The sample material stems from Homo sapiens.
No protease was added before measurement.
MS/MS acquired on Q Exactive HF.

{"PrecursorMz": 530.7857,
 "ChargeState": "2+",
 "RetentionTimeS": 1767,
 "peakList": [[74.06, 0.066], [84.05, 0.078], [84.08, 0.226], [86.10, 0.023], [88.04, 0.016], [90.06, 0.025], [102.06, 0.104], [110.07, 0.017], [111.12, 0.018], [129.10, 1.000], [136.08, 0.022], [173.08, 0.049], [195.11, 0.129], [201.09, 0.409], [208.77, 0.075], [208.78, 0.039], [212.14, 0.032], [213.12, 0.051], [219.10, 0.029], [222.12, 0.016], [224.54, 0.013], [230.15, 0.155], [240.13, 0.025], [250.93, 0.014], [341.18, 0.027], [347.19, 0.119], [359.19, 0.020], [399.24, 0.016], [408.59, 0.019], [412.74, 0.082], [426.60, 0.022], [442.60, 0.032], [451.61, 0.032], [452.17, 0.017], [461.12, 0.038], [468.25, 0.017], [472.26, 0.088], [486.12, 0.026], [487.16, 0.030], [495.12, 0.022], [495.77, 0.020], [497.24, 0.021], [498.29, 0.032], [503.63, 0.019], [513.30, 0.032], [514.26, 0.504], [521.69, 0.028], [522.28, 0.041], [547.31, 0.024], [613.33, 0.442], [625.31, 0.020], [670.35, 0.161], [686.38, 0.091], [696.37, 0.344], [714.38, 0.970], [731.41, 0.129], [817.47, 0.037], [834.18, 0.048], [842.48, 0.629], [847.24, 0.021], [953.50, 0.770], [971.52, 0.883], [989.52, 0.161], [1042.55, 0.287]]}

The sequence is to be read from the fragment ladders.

Since the precursor at m/z 530.7857 has charge 2+, its neutral mass is 1059.557 Da.

y ladder, read from the C-terminal end, beginning with water plus a proton (19.018):
y1 90.06: +71.04 = A
y2 219.10: +129.04 = E
y3 347.19: +128.09 = K
y5 547.31: +200.12 = maybe L/I + S, or T + V; order not shown
What is left from the last y ion to MH+: 513.25 = a gap of unknown composition

In the b series, reading runs from the N-terminus and begins at a proton (1.007):
b 399.24: +398.23 = a gap of unknown composition
b 514.26: +115.02 = D
b 613.33: +99.07 = V
b 714.38: +101.05 = T
b 842.48: +128.10 = K
b 971.52: +129.04 = E
How far from the last b ion to MH+ minus water? 71.03 = A

Reading, N- to C-terminus: <gap 398.23>DVTKEA (unresolved stretches are given as masses).

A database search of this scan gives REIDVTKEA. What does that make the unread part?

398.23 = REI (calculated 398.228)
Whole peptide: calculated 1059.556 Da, measured 1059.557.

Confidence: almost certain, 99%
Interpreted peaks: b6 (714.38), b8 (971.52), b8-H2O (953.50), b7 (842.48), b4 (514.26), b5 (613.33), y2-H2O (201.09), b6-H2O (696.37), K-NH3 immonium (84.08), internal TK (230.15), y3 (347.19), E immonium (102.06), a6 (686.38), b7-H2O^2 (412.74), E-H2O immonium (84.05), T immonium (74.06), prec-NH3^2 (522.28), internal TK-H2O (212.14), y2 (219.10), internal TKE-H2O (341.18), y1 (90.06), y5 (547.31), L/I immonium (86.10), b4-NH3 (497.24), internal TKE (359.19), b3 (399.24), D immonium (88.04)